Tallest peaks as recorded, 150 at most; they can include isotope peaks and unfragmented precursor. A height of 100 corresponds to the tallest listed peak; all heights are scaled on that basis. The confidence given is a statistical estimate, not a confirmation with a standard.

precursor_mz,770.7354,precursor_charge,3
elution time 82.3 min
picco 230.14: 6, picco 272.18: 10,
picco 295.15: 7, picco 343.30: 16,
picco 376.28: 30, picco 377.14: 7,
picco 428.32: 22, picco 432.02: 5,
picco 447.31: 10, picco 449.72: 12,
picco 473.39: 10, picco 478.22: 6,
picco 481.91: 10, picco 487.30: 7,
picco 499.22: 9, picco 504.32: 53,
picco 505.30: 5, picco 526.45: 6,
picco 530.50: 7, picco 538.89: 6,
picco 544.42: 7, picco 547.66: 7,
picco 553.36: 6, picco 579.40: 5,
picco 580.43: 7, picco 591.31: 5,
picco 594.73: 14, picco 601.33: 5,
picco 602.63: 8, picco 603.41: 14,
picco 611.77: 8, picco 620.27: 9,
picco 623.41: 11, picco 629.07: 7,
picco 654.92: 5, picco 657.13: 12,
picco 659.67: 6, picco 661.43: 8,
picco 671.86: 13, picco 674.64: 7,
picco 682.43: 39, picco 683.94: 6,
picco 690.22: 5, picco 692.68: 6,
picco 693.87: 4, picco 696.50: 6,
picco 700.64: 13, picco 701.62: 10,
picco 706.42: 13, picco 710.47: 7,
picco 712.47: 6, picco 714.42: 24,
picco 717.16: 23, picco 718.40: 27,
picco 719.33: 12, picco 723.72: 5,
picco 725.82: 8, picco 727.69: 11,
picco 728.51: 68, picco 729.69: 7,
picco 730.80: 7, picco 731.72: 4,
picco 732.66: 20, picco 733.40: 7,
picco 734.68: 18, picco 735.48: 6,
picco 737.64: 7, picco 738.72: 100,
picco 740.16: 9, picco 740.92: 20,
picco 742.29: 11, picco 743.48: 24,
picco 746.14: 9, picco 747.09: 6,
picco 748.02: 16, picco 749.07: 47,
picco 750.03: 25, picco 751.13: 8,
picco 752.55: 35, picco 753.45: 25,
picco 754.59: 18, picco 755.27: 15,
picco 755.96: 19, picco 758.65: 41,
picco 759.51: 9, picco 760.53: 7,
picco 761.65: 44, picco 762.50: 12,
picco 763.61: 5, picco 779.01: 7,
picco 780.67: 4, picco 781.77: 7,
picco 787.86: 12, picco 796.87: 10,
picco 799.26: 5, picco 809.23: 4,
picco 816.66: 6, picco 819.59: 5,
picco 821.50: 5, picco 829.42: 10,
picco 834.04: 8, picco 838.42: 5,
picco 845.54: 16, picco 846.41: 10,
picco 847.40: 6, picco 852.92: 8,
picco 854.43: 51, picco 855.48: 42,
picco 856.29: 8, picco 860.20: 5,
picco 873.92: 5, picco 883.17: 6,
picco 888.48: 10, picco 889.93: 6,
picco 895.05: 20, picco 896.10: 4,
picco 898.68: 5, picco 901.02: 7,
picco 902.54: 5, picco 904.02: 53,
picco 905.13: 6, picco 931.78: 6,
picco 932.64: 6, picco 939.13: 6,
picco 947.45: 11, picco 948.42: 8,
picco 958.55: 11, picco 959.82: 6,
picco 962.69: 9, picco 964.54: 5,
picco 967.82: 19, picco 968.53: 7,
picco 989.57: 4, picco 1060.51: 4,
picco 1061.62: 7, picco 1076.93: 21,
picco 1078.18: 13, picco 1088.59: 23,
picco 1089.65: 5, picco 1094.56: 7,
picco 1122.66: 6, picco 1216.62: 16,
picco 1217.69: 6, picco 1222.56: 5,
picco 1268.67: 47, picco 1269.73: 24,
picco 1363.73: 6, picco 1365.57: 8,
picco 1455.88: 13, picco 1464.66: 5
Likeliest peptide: [+229.1629]-LPLM[+15.9949]EC[+57.0215]VQM[+15.9949]TQDVQK[+229.1629]
How sure: confident
PTMs: a TMT 6/10/11-plex tag on the N-terminus, oxidation on M4, carbamidomethylation on C6, oxidation on M9 and a TMT 6/10/11-plex tag on K15
Error: +0.4 ppm
Cleavages seen: 12 of 14
Source protein: ATP-dependent 6-phosphofructokinase, platelet type (PFKP, Q01813)
Taxon: Homo sapiens
Assignments:
* 343.30 = b1
* 376.28 = y1
* 377.14 = y1 isotope
* 504.32 = y2
* 505.30 = y2 isotope
* 553.36 = b3
* 603.41 = y3
* 611.77 = y8²⁺
* 661.43 = y9²⁺
* 682.43 = b9²⁺
* 718.40 = y4
* 719.33 = y4 isotope
* 787.86 = b11-H2O²⁺
* 796.87 = b11²⁺ or y11-H2O²⁺
* 829.42 = b5
* 845.54 = b12-H2O²⁺
* 854.43 = b12²⁺
* 895.05 = b13-H2O²⁺
* 904.02 = b13²⁺
* 947.45 = y6
* 948.42 = y6 isotope
* 967.82 = b14²⁺
* 989.57 = b6
* 1088.59 = b7
* 1089.65 = b7 isotope
* 1094.56 = y7
* 1216.62 = b8
* 1217.69 = b8 isotope
* 1222.56 = y8
* 1363.73 = b9
* 1464.66 = b10

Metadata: Source species: Homo sapiens. Recorded for this sample: fraction: 17. Proteins were cut into peptides with trypsin. Instrument: Orbitrap Fusion Lumos (fragmentation by CID). Fragment masses are of low resolution, good to about 0.5 m/z.